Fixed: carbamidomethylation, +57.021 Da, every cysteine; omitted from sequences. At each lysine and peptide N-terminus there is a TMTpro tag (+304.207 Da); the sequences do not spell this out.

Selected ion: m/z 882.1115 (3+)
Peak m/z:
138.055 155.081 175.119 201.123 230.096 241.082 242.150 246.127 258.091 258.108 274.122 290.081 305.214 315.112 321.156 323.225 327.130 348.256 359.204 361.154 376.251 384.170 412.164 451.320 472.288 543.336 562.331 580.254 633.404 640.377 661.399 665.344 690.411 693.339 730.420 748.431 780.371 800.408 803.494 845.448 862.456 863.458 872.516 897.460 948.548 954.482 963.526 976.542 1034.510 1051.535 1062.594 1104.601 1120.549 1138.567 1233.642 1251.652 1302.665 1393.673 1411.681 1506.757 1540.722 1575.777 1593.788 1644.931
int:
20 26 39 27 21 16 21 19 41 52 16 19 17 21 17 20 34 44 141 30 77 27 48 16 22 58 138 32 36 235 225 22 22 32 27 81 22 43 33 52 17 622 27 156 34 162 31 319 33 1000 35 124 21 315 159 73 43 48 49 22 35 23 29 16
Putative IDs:
#1 AWVSDIQECLSPGPCPAISPR	99%
Calculated mass: 2643.3110 Da
Error: +0.6 ppm
Explained intensity: 90%
Bond coverage: 18 of 20
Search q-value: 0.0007
Observed mass: 2643.313 Da
Ions assigned:
175.119 → y1
359.204 → y3
472.288 → y4
640.377 → y6
800.408 → y7
897.460 → y8
954.482 → y9
1051.535 → y10
1138.567 → y11
1251.652 → y12
1411.681 → y13
1540.722 → y14
376.251 → b1
562.331 → b2
661.399 → b3
748.431 → b4
863.458 → b5
976.542 → b6
1104.601 → b7
1233.642 → b8
1393.673 → b9
1506.757 → b10
1593.788 → b11
1034.510 → y10-NH3
1120.549 → y11-H2O
730.420 → b4-H2O
845.448 → b5-H2O
1575.777 → b11-H2O
348.256 → a1
633.404 → a3
948.548 → a6
155.081 → internal-PG
201.123 → internal-LS
230.096 → internal-PC-CO
242.150 → internal-IQ
246.127 → internal-CL-CO
258.091 → internal-PC
258.108 → internal-QE
274.122 → internal-CL
290.081 → internal-EC
315.112 → internal-GPC
361.154 → internal-CLS
412.164 → internal-PGPC
580.254 → internal-PGPCPA
305.214 → tag ion

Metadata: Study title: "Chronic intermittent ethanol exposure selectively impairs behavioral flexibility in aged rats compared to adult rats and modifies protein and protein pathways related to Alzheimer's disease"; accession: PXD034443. Sample species: Rattus norvegicus. Experimental condition: material: hippocampus; time: aged (70 weeks old at start); tmt mix: ethanol gavage and water gavage rats; fraction: 17. Peptides were produced with trypsin as the protease. Acquisition was done on Q Exactive HF.